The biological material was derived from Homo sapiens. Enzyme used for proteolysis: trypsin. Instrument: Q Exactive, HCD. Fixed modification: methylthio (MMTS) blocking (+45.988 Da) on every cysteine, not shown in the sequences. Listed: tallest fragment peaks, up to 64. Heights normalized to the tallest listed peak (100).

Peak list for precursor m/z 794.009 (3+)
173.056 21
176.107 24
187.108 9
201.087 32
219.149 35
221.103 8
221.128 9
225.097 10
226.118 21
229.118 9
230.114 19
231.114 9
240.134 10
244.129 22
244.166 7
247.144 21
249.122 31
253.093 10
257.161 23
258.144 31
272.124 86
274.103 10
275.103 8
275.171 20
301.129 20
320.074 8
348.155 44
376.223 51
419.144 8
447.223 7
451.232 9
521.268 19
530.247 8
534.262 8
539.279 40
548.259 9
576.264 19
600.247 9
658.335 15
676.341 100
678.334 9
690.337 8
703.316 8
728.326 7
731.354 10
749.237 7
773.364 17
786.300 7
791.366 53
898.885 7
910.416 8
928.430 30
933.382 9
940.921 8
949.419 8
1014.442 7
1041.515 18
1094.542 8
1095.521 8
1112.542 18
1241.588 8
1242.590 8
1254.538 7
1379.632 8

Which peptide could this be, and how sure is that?
GDVFTCSVM[Oxidation]HEALHN[Deamidated]HYTQK - 0.98

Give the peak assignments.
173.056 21 b2+
176.107 24 unassigned
187.108 9 internal-SV
201.087 32 internal-EA
219.149 35 internal-VF-CO
221.103 8 unassigned
221.128 9 internal-FT-CO
225.097 10 internal-HN[Deamidated]-CO
226.118 21 unassigned
229.118 9 unassigned
230.114 19 internal-TQ
231.114 9 internal-FT-H2O
240.134 10 unassigned
244.129 22 a3+
244.166 7 unassigned
247.144 21 internal-VF
249.122 31 internal-FT
253.093 10 internal-HN[Deamidated]
257.161 23 y2-H2O+
258.144 31 y2-NH3+
272.124 86 b3+
274.103 10 unassigned
275.103 8 unassigned
275.171 20 y2+
301.129 20 internal-HY
320.074 8 unassigned
348.155 44 unassigned
376.223 51 y3+
419.144 8 unassigned
447.223 7 unassigned
451.232 9 internal-HEAL
521.268 19 y8++
530.247 8 unassigned
534.262 8 unassigned
539.279 40 y4+
548.259 9 y9-NH3++
576.264 19 unassigned
600.247 9 unassigned
658.335 15 y5-H2O+
676.341 100 y5+
678.334 9 unassigned
690.337 8 unassigned
703.316 8 unassigned
728.326 7 unassigned
731.354 10 unassigned
749.237 7 unassigned
773.364 17 y6-H2O+
786.300 7 unassigned
791.366 53 y6+
898.885 7 unassigned
910.416 8 y7-H2O+
928.430 30 y7+
933.382 9 unassigned
940.921 8 unassigned
949.419 8 unassigned
1014.442 7 unassigned
1041.515 18 y8+
1094.542 8 y9-H2O+
1095.521 8 y9-NH3+
1112.542 18 y9+
1241.588 8 y10+
1242.590 8 y10+ M+1
1254.538 7 unassigned
1379.632 8 unassigned

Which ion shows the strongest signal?
The identity of the m/z 676.341 peak is y5+: the last 5 residues (HYTQK), charge 1+.

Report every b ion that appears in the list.
b2 and b3.

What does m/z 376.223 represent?
m/z 376.223 is due to y3+, that is, the last 3 residues (TQK), charge 1+.

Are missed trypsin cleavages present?
Count: 0.